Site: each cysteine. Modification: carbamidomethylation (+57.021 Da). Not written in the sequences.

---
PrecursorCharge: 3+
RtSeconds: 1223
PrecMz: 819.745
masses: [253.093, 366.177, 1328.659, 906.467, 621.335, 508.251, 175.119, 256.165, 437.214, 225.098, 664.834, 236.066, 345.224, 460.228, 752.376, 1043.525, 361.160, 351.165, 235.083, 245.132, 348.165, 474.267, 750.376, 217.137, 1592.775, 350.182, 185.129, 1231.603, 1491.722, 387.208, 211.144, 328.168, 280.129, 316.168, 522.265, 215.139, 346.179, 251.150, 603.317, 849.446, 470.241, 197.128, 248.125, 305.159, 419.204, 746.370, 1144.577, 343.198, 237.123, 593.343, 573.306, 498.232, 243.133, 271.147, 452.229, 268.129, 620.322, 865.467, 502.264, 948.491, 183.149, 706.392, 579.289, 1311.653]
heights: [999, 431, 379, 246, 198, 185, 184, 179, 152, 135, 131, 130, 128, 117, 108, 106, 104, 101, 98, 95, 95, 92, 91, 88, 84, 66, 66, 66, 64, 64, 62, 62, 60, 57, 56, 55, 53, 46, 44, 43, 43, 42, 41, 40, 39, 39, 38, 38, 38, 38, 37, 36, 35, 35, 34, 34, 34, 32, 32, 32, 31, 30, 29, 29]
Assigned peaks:
m/z 175.119: y1
m/z 345.224: y3
m/z 474.267: y4
m/z 750.376: y6
m/z 849.446: y7
m/z 906.467: y8
m/z 1043.525: y9
m/z 522.265: y9++
m/z 1144.577: y10
m/z 1231.603: y11
m/z 1328.659: y12
m/z 664.834: y12++
m/z 1491.722: y13
m/z 746.370: y13++
m/z 1592.775: y14
m/z 253.093: b2
m/z 366.177: b3
m/z 437.214: b4
m/z 508.251: b5
m/z 621.335: b6
m/z 752.376: b7
m/z 865.467: b8
m/z 235.083: b2-H2O
m/z 348.165: b3-H2O
m/z 419.204: b4-H2O
m/z 948.491: b9-H2O
m/z 225.098: a2
m/z 593.343: a6
m/z 185.129: int. LA
m/z 197.128: int. IT-H2O
m/z 215.139: int. IT
m/z 217.137: int. LM-CO
m/z 245.132: int. LM
m/z 251.150: int. HL
m/z 256.165: int. LAA
m/z 316.168: int. ALM
m/z 328.168: int. MIT-H2O
m/z 346.179: int. MIT
m/z 387.208: int. AALM
m/z 579.289: int. PSTHGV
Interpretation: DHLAALMITYPSTHGVFEEGIR (99%)
Modified residues: none; Chemical formula: C110H169N29O33S; Bond coverage: 18 of 21; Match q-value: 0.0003; Observed mass: 2456.213 Da

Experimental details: For digestion, trypsin was used. The mass spectrometer used was Q Exactive, with HCD as the fragmentation method.